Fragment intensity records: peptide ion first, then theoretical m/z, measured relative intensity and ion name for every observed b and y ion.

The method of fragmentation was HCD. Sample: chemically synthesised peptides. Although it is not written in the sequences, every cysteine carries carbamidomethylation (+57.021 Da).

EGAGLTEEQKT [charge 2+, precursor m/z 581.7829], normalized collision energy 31
120.066,90 (y1)
187.071,270 (b2)
248.160,330 (y2)
258.108,150 (b3)
315.130,90 (b4)
376.219,150 (y3)
424.722,30 (y7^2)
428.214,50 (b5)
505.262,180 (y4)
529.262,30 (b6)
634.304,310 (y5)
658.304,50 (b7)
735.352,1000 (y6)
848.436,170 (y7)
905.457,380 (y8)
976.495,100 (y9)
1033.516,70 (y10)

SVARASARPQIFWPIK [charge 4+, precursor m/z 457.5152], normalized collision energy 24
147.113,20 (y1)
187.108,50 (b2)
357.250,30 (y3)
512.786,30 (b10^2)
543.329,20 (y4)
547.651,1000 (y14^3)
569.328,40 (b11^2)
580.674,100 (y15^3)
642.862,60 (b12^2)
643.352,40 (b7)
735.902,10 (b13^2)

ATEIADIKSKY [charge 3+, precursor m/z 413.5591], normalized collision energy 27
173.092,558 (b2)
182.081,305 (y1)
263.155,32 (y4^2)
302.135,84 (b3)
310.176,95 (y2)
319.697,989 (y5^2)
377.211,158 (y6^2)
397.208,389 (y3)
412.729,653 (y7^2)
415.219,53 (b4)
469.271,958 (y8^2)
525.303,1000 (y4)
529.298,32 (b10^2)
533.793,558 (y9^2)
584.316,347 (y10^2)
638.387,316 (y5)
753.414,358 (y6)
824.451,853 (y7)
937.535,189 (y8)

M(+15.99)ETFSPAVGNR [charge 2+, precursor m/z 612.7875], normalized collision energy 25
277.085,370 (b2)
289.162,10 (y2)
307.174,20 (y6^2)
346.183,180 (y3)
350.690,10 (y7^2)
378.133,170 (b3)
445.252,50 (y4)
516.289,20 (y5)
525.201,40 (b4)
612.233,80 (b5)
613.342,1000 (y6)
700.374,400 (y7)
780.323,10 (b7)
847.442,340 (y8)
879.392,50 (b8)
948.490,360 (y9)
1077.532,40 (y10)